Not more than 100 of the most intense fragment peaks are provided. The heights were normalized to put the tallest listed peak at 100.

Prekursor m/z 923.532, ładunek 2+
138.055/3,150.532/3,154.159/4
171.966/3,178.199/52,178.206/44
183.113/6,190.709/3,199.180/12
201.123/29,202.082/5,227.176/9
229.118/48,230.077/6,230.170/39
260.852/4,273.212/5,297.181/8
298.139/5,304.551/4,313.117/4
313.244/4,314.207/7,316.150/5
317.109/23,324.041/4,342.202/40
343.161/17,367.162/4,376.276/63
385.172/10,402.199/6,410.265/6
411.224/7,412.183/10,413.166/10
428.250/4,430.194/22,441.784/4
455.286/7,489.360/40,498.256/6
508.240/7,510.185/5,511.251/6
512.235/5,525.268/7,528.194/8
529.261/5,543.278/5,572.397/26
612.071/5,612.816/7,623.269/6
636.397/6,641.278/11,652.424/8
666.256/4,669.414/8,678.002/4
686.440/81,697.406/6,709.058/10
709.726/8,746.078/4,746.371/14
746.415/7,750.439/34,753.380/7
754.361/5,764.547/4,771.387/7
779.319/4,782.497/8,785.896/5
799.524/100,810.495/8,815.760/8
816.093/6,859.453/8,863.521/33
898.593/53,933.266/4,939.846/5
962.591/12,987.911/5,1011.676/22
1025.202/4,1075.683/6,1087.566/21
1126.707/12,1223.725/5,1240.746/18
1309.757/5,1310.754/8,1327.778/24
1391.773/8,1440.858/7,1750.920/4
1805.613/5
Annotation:
y1 +K[+229.1629]	376.276
y2 +L	489.360
y3 +M[+15.9949]	636.397
y4 +N	750.439
y5 +I	863.521
y6 +V	962.591
y7 +L	1075.683
y10 +SND	1391.773
b2 +LD	229.118
b3 +I	342.202
b4 +L	455.286
b7 +SND	771.387
y3-CH4SO	572.397
y4-CH4SO	686.440
y5-CH4SO	799.524
y6-CH4SO	898.593
y7-CH4SO	1011.676
y8-CH4SO	1126.707
y9-CH4SO	1240.746
y10-CH4SO	1327.778
y11-CH4SO	1440.858
b7-H2O	753.380
b7-NH3	754.361
a2	201.123
a3	314.207
internal SND	317.109
internal NDL	343.161
internal ILSN	428.250
internal LSND	430.194
cleaved tag	230.170
Suggested sequence: LDILSNDLVINM[+15.9949]LK[+229.1629]
Match probability: 0.99
Not ruled out: -
PTMs: oxidation on M12 and a TMT 6/10/11-plex tag on K14
Formula: C79[13C]4H145N18[15N]O25S
Calculated mass: 1845.0484 Da
Bond coverage: 10 of 13
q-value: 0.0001
Observed mass: 1845.049 Da

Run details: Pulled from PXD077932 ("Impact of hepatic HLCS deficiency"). Organism: Mus musculus. Conditions of this sample: run type: fraction series; material: liver; genotype: Hlcs floxed; time: 24 h fasted; tmt mix: eGFP-injected control and iCre-injected Hlcs liver knockout; fraction: 5. Protease for the digest: trypsin. Measured on Orbitrap Fusion Lumos (HCD).